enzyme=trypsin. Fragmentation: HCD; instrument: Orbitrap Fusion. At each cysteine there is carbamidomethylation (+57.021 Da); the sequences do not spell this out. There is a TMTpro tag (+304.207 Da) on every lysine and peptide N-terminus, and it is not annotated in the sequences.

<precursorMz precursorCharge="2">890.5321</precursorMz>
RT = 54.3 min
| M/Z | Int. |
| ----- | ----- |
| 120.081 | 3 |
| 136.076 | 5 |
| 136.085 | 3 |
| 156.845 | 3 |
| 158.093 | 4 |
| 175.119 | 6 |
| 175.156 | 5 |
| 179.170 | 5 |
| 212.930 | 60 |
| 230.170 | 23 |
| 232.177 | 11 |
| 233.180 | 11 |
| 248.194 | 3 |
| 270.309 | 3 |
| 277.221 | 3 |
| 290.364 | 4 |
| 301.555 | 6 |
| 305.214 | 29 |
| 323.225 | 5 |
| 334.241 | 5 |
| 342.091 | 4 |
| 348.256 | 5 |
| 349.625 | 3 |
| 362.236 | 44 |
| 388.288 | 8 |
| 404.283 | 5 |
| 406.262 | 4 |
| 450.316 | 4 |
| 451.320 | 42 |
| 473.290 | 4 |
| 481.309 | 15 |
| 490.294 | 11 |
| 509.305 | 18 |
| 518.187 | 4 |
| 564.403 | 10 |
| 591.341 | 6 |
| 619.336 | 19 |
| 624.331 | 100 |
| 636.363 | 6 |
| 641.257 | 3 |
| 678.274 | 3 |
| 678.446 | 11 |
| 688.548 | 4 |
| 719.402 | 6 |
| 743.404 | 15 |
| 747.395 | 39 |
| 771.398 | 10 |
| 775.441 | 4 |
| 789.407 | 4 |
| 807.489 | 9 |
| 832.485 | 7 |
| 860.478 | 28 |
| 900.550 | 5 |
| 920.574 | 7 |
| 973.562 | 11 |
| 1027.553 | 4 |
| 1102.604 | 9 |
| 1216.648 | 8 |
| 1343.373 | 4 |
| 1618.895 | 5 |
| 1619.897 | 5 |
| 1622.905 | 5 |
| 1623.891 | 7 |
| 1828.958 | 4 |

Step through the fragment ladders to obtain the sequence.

Charge 2+ and m/z 890.5321 put the neutral mass of the precursor at 1779.050 Da.

Stepping through the y ions from the C-terminus, beginning from water plus a proton (19.018):
y1 451.320: +432.302 = K(+304.21)
y2 564.403: +113.083 = L/I
y3 678.446: +114.043 = N
y4 807.489: +129.043 = E
y5 920.574: +113.085 = L/I
From the last y ion up to MH+: 859.48 = a gap of unknown composition

b-ion ladder, read starting at the N-terminus, from a single proton (1.007):
b1 362.236: +361.229 = G with the terminal +304.21
b2 490.294: +128.058 = Q
b3 619.336: +129.042 = E
b4 747.395: +128.059 = Q
b5 860.478: +113.083 = L/I
b6 973.562: +113.084 = L/I
b7 1102.604: +129.042 = E
b8 1216.648: +114.044 = N
Last b ion to whole peptide (MH+, less water): 545.40 = possibly K(+304.21) + L/I

Peptide match GQEQLLENIK; calc. mass 1779.039 Da. Telling L from I takes more than these masses.

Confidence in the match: 90%
Ion assignments: 451.320 y1; 564.403 y2; 678.446 y3; 807.489 y4; 920.574 y5; 362.236 b1; 490.294 b2; 619.336 b3; 747.395 b4; 860.478 b5; 973.562 b6; 1102.604 b7; 1216.648 b8; 334.241 a1; 591.341 a3; 719.402 a4; 832.485 a5; 305.214 cleaved tag